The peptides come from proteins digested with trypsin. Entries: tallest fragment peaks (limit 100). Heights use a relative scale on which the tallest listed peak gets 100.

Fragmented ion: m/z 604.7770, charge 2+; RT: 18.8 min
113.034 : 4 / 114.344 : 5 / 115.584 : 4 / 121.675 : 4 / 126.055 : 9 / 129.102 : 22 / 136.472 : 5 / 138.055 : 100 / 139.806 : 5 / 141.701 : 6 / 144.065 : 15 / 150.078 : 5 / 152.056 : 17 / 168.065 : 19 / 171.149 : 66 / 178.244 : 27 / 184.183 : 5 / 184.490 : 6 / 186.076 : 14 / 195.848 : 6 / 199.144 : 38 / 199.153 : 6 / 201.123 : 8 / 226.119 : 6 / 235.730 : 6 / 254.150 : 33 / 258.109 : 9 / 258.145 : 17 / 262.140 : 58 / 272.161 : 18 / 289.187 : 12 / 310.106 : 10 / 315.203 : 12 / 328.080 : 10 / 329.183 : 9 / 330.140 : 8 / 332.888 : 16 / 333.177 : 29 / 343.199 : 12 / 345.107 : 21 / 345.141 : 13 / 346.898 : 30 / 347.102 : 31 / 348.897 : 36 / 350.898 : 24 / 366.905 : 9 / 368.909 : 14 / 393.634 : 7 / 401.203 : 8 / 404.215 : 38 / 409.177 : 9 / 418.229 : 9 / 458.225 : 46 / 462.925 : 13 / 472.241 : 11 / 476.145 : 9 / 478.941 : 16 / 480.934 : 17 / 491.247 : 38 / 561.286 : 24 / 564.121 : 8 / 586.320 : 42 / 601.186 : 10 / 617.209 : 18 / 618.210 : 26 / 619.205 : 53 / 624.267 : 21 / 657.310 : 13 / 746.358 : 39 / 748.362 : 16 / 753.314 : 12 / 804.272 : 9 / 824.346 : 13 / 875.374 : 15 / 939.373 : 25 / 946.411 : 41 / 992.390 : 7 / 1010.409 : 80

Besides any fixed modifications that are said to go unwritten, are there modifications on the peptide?
Yes; oxidation on M9.

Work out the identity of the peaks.
262.140 -> y(2) +KD; 409.177 -> y(3) +M[+15.9949]; 624.267 -> y(5) +SQ; 753.314 -> y(6) +E; 824.346 -> y(7) +A; 939.373 -> y(8) +D; 1010.409 -> y(9) +A; 199.144 -> b(2) +VV; 875.374 -> y(8)-CH4SO; 946.411 -> y(9)-CH4SO; 171.149 -> a(2); 258.109 -> int(ADA); 345.141 -> int(ESQ)

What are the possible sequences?
1) VVADAESQM[+15.9949]KD (99%)

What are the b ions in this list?
b2.

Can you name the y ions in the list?
y2, y3, y5, y6, y7, y8 and y9.

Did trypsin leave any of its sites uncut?
Yes, 1: after K10.

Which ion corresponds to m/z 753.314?
mz=753.314; ion=y(6); description=the last 6 residues (ESQMKD), charge 1+